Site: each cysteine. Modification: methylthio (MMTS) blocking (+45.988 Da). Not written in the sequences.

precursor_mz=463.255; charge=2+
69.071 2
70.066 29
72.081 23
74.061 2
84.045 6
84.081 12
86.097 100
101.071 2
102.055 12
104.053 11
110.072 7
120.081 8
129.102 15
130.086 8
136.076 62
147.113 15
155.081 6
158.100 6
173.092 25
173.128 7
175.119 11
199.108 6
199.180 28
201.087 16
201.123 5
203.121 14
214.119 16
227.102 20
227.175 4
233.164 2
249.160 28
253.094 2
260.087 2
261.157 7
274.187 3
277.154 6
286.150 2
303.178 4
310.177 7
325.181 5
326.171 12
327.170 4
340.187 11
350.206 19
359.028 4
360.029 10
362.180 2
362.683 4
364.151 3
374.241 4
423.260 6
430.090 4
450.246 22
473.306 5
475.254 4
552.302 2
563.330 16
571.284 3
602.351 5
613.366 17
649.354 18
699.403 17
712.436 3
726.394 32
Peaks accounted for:
y1	147.113
y2	310.177
y3	423.260
y4	552.302
y5	649.354
y5²⁺	325.181
b2	277.154
y1-H2O	129.102
y1-NH3	130.086
a2	249.160
int. PEL	340.187
Imm-P	70.066
Imm-E-H2O	84.045
Imm-K-NH3	84.081
Imm-L/I	86.097
Imm-E	102.055
Imm-Y	136.076
Sequence: IYPELYK - 0.99
PTMs: none | Chemical formula: C46H68N8O12 | Monoisotopic mass: 924.4957 Da | Share of listed intensity explained: 44% | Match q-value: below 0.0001 | Organism: Saccharomyces cerevisiae | Observed mass: 924.495 Da

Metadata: The origin of the sample is Saccharomyces cerevisiae. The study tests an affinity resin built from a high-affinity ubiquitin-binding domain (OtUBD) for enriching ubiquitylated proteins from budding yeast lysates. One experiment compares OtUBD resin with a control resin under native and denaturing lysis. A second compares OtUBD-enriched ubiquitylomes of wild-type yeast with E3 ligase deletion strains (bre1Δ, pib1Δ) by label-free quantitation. The sample: material: whole cell lysate, affinity pulldown eluate; medium: YPD; time: mid-exponential phase. Peptides were generated by digestion with trypsin. Instrument: Q Exactive.